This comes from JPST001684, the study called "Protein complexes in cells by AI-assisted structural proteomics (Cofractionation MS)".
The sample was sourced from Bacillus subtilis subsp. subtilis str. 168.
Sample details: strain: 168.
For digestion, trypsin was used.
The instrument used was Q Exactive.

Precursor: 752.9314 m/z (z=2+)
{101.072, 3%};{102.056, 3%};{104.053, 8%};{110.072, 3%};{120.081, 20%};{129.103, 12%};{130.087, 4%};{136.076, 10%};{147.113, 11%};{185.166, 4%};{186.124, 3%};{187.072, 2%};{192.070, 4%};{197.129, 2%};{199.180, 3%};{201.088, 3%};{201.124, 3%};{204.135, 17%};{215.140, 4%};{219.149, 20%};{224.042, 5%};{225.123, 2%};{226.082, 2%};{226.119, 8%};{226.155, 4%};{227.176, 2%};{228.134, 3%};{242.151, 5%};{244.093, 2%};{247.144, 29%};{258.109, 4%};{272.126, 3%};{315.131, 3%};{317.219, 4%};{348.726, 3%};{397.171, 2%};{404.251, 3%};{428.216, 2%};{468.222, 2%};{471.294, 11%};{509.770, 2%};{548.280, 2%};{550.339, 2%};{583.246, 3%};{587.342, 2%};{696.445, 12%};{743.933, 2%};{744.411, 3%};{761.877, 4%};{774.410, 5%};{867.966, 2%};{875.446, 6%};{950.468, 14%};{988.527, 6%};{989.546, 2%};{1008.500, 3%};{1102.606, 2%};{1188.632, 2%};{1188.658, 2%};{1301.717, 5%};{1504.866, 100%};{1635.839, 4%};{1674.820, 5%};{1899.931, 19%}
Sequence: ERYVPVMLLSIGK
Certainty: 60%
Lower-ranked matches: ERYVPVMLISIGK (prob. 40%)
Neutral mass: 1503.848 Da
Peak annotations for the first candidate:
102.056  a1
104.053  imm. M
129.103  y1-H2O
130.087  y1-NH3
136.076  imm. Y
147.113  y1
186.124  y2-H2O
204.135  y2
317.219  y3
404.251  y4
548.280  b4
743.933  parent-H2O++
744.411  b6
875.446  b7
988.527  b8
1188.632  b10
1301.717  b11
1504.866  parent